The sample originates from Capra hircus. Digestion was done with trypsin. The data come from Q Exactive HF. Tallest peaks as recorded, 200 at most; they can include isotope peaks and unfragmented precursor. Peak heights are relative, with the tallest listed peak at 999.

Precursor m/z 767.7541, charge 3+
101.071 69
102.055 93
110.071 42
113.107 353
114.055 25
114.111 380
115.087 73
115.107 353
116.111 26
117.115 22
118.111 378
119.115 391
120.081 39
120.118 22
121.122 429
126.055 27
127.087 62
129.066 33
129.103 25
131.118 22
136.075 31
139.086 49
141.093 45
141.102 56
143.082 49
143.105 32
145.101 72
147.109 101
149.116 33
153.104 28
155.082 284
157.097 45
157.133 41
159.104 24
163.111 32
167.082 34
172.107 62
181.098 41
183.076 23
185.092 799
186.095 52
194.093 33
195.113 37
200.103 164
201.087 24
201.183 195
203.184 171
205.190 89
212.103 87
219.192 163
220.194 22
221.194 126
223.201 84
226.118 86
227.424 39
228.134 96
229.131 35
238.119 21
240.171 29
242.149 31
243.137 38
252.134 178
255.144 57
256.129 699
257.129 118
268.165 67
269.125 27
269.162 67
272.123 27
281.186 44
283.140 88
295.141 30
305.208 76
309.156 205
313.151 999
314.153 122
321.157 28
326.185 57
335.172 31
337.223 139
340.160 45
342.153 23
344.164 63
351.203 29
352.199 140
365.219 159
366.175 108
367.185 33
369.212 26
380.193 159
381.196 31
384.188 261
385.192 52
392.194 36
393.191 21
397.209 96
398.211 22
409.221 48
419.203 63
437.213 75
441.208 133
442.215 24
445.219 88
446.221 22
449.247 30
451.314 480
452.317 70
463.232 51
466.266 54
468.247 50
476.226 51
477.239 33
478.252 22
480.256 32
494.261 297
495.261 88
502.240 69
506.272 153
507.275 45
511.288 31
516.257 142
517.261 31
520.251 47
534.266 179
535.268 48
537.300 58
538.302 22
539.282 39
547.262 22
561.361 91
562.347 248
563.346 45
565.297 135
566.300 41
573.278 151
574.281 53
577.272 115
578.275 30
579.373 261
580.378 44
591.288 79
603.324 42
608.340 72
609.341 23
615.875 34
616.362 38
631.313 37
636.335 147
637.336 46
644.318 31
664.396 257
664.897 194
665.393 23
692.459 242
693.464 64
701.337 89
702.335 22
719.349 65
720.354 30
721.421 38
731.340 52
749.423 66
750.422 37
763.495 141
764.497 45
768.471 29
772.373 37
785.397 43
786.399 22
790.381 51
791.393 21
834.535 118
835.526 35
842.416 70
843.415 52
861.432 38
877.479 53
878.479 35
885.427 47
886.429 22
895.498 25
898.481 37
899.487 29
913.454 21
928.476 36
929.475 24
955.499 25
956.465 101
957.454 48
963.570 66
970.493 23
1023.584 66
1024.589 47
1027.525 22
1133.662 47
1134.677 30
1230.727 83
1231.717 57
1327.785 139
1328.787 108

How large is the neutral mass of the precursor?
2300.240 Da = 3 × (m/z − 1.00728).

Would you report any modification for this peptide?
Yes, report acetylation on the N-terminus and an iTRAQ 8-plex tag on K23.

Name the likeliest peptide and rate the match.
[Acetyl]-AAAGAGPGPGPGAPPGLEAALQK[iTRAQ8plex]
Confidence: confident, 99%

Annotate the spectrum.
mz,ion
313.151,b4
185.092,b2
256.129,b3
451.314,y1
121.122,reporter ion
119.115,reporter ion
114.111,reporter ion
118.111,reporter ion
115.107,reporter ion
113.107,reporter ion
494.261,internal PPGLE
155.082,internal GP
384.188,b5
579.373,y2
664.396,y10++
562.347,y2-NH3
692.459,y3
309.156,internal GPGP
664.897,y10++ isotope
252.134,internal PGP
200.103,internal AAG
380.193,internal PGPGA
365.219,internal PPGL
763.495,y4
1327.785,y10
565.297,internal PPGLEA
441.208,b6
314.153,b4 isotope
834.535,y5
577.272,b8-H2O
366.175,b5-H2O
1328.787,y10 isotope
956.465,b13-H2O
228.134,a3
397.209,internal PGLE
102.055,imm. E
561.361,y2-H2O
495.261,internal PPGLE isotope
283.140,internal GAGP
212.103,internal GPG
226.118,internal AGP
1230.727,y9
115.087,internal AA-CO
452.317,y1 isotope
101.071,imm. Q
268.165,internal PGL
963.570,y6
1023.584,y20++
693.464,y3 isotope
127.087,internal GP-CO
186.095,b2 isotope
385.192,b5 isotope
731.340,b10-H2O
463.232,internal PGPGPG
468.247,internal PGLEA
143.082,internal AA
1133.662,y8
520.251,b7-H2O
885.427,b12-H2O
764.497,y4 isotope
563.346,y2-NH3 isotope
157.097,a2
580.378,y2 isotope
566.300,internal PPGLEA isotope
539.282,internal PGLEAA
195.113,internal PP
615.875,y9++
167.082,b2-H2O
129.066,internal AG
242.149,internal LQ
381.196,internal PGPGA isotope
578.275,b8-H2O isotope
295.141,b4-H2O
272.123,internal EAA
116.111,reporter ion
201.087,internal EA
442.215,b6 isotope
183.076,internal EA-H2O
665.393,y10++ 2nd isotope
117.115,reporter ion
398.211,internal PGLE isotope
120.118,reporter ion
886.429,b12-H2O isotope
238.119,b3-H2O

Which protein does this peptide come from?
Mitotic-spindle organizing protein 2B (LOC108634705, A0A452FQG1), residues 2 to 24.

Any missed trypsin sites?
Missed sites: 0.

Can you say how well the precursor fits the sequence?
Theoretical m/z 767.7550; mass error -1.2 ppm.

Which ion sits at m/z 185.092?
Peak at m/z 185.092, assigned b2: the first 2 residues (AA), charge 1+.